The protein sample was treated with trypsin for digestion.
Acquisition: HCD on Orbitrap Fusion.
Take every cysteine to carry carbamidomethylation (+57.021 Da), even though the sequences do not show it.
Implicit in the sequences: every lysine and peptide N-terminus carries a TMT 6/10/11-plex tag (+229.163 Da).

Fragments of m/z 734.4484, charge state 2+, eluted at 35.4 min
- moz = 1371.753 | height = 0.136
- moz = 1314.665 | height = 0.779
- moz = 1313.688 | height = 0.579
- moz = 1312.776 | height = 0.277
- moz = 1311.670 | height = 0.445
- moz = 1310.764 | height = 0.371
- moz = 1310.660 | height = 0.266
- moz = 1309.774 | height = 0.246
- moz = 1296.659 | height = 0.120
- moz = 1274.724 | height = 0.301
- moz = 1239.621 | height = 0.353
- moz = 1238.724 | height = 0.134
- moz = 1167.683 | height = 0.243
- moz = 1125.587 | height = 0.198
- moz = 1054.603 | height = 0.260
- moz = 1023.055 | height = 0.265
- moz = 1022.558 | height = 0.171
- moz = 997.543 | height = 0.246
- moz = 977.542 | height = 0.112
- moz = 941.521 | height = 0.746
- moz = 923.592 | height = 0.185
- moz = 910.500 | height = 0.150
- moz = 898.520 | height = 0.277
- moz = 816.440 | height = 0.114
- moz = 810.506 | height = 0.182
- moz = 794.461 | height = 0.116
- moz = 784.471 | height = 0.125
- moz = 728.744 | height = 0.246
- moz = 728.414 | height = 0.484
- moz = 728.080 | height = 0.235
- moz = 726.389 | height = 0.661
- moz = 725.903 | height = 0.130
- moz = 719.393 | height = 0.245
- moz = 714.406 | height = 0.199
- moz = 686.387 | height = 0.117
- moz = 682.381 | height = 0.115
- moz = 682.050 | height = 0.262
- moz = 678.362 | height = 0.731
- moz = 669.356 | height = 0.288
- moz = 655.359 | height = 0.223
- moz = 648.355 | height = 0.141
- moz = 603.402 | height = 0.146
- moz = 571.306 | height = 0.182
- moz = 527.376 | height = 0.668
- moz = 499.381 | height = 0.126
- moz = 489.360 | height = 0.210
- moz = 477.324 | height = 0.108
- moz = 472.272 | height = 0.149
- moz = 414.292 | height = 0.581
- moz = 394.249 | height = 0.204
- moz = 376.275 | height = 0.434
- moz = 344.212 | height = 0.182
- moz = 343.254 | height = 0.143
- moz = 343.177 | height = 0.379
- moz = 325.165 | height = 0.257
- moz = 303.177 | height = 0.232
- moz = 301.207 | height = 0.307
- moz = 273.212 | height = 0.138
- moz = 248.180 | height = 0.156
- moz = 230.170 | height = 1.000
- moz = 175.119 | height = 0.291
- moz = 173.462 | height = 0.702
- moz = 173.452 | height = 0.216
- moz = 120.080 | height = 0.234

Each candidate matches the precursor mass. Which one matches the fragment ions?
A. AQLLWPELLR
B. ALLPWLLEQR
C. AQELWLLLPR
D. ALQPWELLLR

Best fit: B
The b and y ions that match come to 3 for A, 10 for B, 3 for C and 5 for D.

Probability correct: 99%
Ions assigned: 175.119 = y1 | 230.170 = tag ion | 273.212 = a1 | 301.207 = b1 | 303.177 = y2 | 414.292 = b2 | 499.381 = a3 | 527.376 = b3 | 810.506 = b5 | 923.592 = b6 | 941.521 = y7 | 1054.603 = y8 | 1167.683 = y9